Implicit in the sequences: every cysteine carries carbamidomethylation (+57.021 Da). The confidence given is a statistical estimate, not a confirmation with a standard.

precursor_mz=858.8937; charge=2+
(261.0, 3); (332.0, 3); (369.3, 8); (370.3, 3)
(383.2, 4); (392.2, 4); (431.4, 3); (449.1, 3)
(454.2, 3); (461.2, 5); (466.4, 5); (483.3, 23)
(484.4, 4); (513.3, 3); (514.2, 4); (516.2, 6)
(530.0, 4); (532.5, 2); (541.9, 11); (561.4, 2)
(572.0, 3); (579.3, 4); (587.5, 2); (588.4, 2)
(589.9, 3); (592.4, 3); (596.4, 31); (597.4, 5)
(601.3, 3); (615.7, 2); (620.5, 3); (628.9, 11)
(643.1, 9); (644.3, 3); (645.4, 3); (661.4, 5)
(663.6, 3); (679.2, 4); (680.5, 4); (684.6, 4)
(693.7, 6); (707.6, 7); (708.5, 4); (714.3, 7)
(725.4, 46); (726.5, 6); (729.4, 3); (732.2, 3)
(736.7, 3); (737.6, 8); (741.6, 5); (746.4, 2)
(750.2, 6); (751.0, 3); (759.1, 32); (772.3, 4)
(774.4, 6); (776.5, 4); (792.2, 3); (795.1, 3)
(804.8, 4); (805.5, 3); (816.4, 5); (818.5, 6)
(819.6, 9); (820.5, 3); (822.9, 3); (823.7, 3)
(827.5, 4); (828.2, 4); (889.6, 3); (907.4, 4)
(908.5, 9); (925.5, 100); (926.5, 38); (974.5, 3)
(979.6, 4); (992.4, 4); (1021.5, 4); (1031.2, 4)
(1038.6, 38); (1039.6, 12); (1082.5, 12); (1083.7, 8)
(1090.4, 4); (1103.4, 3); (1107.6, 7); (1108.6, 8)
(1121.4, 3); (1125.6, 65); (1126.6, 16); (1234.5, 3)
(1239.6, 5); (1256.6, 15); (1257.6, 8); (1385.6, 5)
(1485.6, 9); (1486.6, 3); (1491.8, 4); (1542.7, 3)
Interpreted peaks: y_3 = 369.3, y_3 13C = 370.3, b_4 = 461.2, y_4 = 483.3, y_4 13C = 484.4, y_5-NH3 = 579.3, y_5 = 596.4, y_5 13C = 597.4, y_11²⁺ = 628.9, b_6 = 679.2, y_6 = 725.4, y_6 13C = 726.5, y_13²⁺ = 759.1, b_7-H2O = 774.4, y_8-H2O = 907.4, y_8-NH3 = 908.5, y_8 = 925.5, y_8 13C = 926.5, b_9-H2O = 974.5, b_9 = 992.4, y_9-NH3 = 1021.5, y_9 = 1038.6, y_9 13C = 1039.6, y_10-H2O = 1107.6, y_10-NH3 = 1108.6, y_10 = 1125.6, y_10 13C = 1126.6, b_11 = 1234.5, y_11-NH3 = 1239.6, y_11 = 1256.6, y_11 13C = 1257.6, y_12 = 1385.6, b_13 = 1485.6, b_13 13C = 1486.6, b_14 = 1542.7
Match: AEMEMSLAEELNHGR
Probability: 99%
Error: +7.1 ppm; Bonds covered: 12 of 14; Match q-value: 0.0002; Source protein: Fetal and adult testis-expressed transcript protein (FATE1, Q969F0); Position in protein: 10-24; Order not fixed by the main ion series: A1-E2, A8-E9

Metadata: Origin (species): Homo sapiens. Experimental condition: material: testis decellularized extracellular matrix; clinical group: idiopathic non-obstructive azoospermia; extract: urea/thiourea/CHAPS/Zwittergent solubilized ECM proteins, tryptic FASP digest. Proteins were subjected to digestion with trypsin. The instrument used was LTQ Orbitrap. Fragment tolerance: 0.5 m/z.